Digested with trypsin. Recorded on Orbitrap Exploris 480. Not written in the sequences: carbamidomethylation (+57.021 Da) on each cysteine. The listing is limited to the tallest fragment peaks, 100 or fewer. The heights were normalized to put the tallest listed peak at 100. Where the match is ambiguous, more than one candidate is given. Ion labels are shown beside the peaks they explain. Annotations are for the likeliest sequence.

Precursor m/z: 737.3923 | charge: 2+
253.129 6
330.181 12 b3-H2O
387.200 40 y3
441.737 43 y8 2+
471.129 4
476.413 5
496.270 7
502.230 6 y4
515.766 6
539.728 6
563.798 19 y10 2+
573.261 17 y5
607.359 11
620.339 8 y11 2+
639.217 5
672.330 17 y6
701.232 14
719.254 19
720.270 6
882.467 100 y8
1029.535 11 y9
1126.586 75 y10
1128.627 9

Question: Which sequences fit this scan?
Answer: FSLPFPLVADPDR
Posterior probability: 99%

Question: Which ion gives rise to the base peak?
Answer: m/z: 882.467 | Ion: y8 | Description: the last 8 residues (PLVADPDR), charge 1+